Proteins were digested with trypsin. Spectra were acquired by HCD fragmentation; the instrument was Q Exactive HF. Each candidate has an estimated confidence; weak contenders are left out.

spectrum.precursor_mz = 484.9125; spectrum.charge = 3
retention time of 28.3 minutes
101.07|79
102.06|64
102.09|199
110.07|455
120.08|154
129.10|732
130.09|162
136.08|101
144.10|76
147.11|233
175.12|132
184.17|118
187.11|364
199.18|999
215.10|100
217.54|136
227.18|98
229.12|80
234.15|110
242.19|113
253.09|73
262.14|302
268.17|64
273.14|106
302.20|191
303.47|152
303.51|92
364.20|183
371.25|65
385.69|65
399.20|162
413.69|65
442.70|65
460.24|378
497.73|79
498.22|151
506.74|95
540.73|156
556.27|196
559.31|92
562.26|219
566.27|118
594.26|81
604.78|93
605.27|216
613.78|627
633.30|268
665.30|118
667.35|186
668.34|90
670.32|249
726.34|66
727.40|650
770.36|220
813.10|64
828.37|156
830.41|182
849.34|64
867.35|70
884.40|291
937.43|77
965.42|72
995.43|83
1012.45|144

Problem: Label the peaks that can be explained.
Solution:
imm Q	101.07
imm H	110.07
y1-H2O	129.10
y1-NH3	130.09
imm Y	136.08
y1	147.11
DV-CO internal	187.11
a2	199.18
DV internal	215.10
b2	227.18
ID internal	229.12
HD internal	253.09
y2	262.14
y6^2+	385.69
y3	399.20
y7^2+	442.70
y8-H2O^2+	497.73
y8-NH3^2+	498.22
y8^2+	506.74
y9^2+	556.27
y4	562.26
y10-H2O^2+	604.78
y10-NH3^2+	605.27
y10^2+	613.78
y5	633.30
y11^2+	670.32
y6	770.36
y7	884.40
y8-NH3	995.43
y8	1012.45

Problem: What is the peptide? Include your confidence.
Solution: LIDVQNHAYHDK (0.99)

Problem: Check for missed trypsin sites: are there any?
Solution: None present.

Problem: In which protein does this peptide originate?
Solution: Probable GDP-L-fucose synthase (Gmer, Q9W1X8), residues 142 to 153.